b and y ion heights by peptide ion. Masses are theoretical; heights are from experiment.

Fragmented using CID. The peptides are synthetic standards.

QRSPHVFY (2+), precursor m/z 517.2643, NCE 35
426.727 ... 100 [b7^2+]
353.193 ... 46 [b6^2+]
705.379 ... 30 [b6]
303.659 ... 26 [b5^2+]
329.150 ... 26 [y2]
606.311 ... 18 [b5]
852.448 ... 18 [b7]
182.081 ... 10 [y1]
428.218 ... 4 [y3]
283.142 ... 2 [y4^2+]
285.167 ... 2 [b2]
372.199 ... 2 [b3]
662.330 ... 2 [y5]
565.277 ... 1 [y4]
749.362 ... 1 [y6]

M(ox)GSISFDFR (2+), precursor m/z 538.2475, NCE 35
671.315 ... 100 [y5]
322.187 ... 75 [y2]
784.399 ... 60 [y6]
754.308 ... 37 [b7]
205.064 ... 29 [b2]
584.283 ... 28 [y4]
437.214 ... 18 [y3]
871.431 ... 17 [y7]
292.096 ... 16 [b3]
405.180 ... 9 [b4]
492.212 ... 8 [b5]
928.452 ... 7 [y8]
175.119 ... 2 [y1]
639.281 ... 2 [b6]
392.703 ... 1 [y6^2+]
436.219 ... 1 [y7^2+]
901.376 ... 1 [b8]

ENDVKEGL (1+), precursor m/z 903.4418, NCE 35
715.326 ... 100 [b6]
446.261 ... 92 [y4]
545.329 ... 58 [y5]
458.188 ... 34 [b4]
772.347 ... 30 [b7]
586.283 ... 21 [b5]
774.399 ... 21 [y7]
359.120 ... 16 [b3]
660.356 ... 12 [y6]
318.166 ... 3 [y3]